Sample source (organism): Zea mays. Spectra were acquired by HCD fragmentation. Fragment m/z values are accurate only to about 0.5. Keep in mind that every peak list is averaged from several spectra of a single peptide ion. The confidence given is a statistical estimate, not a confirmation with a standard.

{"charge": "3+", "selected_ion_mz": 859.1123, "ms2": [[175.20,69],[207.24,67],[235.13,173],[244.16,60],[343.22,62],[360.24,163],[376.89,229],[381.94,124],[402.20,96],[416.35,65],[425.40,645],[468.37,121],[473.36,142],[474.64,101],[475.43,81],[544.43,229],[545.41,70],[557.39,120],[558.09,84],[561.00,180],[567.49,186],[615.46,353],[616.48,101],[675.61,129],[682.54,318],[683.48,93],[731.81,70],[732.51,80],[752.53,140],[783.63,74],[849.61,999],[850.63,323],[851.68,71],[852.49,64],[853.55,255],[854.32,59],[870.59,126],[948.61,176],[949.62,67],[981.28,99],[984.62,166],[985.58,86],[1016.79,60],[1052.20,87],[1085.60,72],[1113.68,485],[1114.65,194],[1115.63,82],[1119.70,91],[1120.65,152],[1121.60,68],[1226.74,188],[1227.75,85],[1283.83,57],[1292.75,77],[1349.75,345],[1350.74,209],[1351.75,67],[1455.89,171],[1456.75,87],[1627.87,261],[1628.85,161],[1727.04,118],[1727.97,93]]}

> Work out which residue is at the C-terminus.
R (arginine).

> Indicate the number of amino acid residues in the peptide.
26 residues long.

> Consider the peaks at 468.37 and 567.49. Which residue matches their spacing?
A gap of 99.12 fits valine (V), residue mass 99.07.

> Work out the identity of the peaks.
{"175.20": "y1 +R", "360.24": "y4 +GGA", "473.36": "y5 +I", "544.43": "y6 +A", "615.46": "y7 +A", "752.53": "y8 +H", "376.89": "y8^2+", "849.61": "y9 +P", "425.40": "y9^2+", "948.61": "y10 +V", "1120.65": "y12 +GD", "561.00": "y12^2+", "1292.75": "y14 +GD", "1349.75": "y15 +G", "675.61": "y15^2+", "731.81": "y16^2+ +I", "468.37": "b4", "567.49": "b5 +V", "682.54": "b6 +D", "783.63": "b7 +T", "870.59": "b8 +S", "984.62": "b9 +N", "1113.68": "b10 +E", "557.39": "b10^2+", "1226.74": "b11 +I", "1283.83": "b12 +G", "1455.89": "b14 +GD", "1627.87": "b16 +GD", "1727.04": "b17 +V", "981.28": "b19^2+ +PH", "1016.79": "b20^2+ +A", "1052.20": "b21^2+ +A", "343.22": "y4-NH3", "1085.60": "a10", "545.41": "y6 isotope", "616.48": "y7 isotope", "683.48": "b6 isotope", "850.63": "y9 isotope", "949.62": "y10 isotope", "985.58": "b9 isotope", "1114.65": "b10 isotope", "1121.60": "y12 isotope", "1227.75": "b11 isotope", "1350.74": "y15 isotope", "1456.75": "b14 isotope", "1628.85": "b16 isotope", "1727.97": "b17 isotope"}

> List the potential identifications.
1. RVVIVDTSNEIGGDGDVPHAAIGGAR (99%)